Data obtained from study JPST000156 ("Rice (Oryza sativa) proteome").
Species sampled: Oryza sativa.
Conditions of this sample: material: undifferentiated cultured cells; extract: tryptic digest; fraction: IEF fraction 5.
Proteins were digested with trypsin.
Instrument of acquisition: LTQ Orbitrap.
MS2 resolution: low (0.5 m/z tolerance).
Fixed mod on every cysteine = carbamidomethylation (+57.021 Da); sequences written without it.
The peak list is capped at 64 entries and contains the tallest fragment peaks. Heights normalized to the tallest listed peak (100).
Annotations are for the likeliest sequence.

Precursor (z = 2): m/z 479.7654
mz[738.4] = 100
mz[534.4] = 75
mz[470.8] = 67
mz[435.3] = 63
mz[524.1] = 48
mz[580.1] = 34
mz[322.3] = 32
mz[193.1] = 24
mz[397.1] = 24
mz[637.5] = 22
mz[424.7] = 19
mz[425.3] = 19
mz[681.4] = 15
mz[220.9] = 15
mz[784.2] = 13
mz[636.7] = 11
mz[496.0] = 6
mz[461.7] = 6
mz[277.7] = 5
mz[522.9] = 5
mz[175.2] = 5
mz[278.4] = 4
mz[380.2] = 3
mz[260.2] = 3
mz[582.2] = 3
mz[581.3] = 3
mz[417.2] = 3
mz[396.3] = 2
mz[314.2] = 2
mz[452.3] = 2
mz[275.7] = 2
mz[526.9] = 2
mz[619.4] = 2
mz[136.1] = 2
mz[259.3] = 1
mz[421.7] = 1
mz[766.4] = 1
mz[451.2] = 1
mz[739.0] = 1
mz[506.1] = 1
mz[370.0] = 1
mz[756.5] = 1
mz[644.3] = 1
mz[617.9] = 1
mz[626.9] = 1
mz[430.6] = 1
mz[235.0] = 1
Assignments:
175.2: y1 +R
322.3: y2 +F
435.3: y3 +L
534.4: y4 +V
681.4: y5 +F
738.4: y6 +G
220.9: b2 +GY
278.4: b3 +G
425.3: b4 +F
524.1: b5 +V
637.5: b6 +L
784.2: b7 +F
417.2: y3-H2O
260.2: b3-H2O
193.1: a2
397.1: a4
470.8: p-H2O++
Peptide matches:
  GYGFVLFR	99%
Calculated monoisotopic mass: 957.5072 Da; Precursor mass error: +9.4 ppm; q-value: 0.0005; Protein match: Os04g0636900 protein (Os04g0636900, Q0J9Q1); Residues: 156-163